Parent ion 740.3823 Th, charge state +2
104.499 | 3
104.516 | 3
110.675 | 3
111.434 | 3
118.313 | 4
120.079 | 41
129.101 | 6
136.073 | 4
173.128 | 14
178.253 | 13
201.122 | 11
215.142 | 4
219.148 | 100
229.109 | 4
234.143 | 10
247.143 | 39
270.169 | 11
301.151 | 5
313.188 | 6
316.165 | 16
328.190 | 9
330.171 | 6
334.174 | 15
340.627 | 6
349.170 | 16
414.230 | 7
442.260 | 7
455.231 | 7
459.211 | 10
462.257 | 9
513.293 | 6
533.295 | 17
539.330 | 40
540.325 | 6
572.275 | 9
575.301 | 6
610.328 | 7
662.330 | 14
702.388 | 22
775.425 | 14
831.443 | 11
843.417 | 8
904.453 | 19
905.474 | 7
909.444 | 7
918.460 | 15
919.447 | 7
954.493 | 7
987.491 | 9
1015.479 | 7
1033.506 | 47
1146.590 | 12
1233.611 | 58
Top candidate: FVSIEEIEAIDSK, probability 99%
Chemical formula: C66H106N14O24; Precursor mass error: -0.3 ppm; Share of listed intensity explained: 62%; Bond coverage: 10 of 12; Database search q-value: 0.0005; Peptide ends: one end was not made by the enzyme
Marked peaks:
219.15  a2
1233.61  y11
1033.51  y9
120.08  Imm-F
247.14  b2
904.45  y8
533.30  y5
349.17  y3
316.17  b3-H2O
334.17  b3
662.33  y6
173.13  internal-SI-CO
775.43  y7
1146.59  y10
201.12  internal-SI
234.14  y2
462.26  y4
1015.48  y9-H2O
129.10  y1-H2O

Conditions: Conditions of this sample: organism: Saccharomyces cerevisiae. The peptides come from proteins digested with trypsin. Fragmentation method: HCD.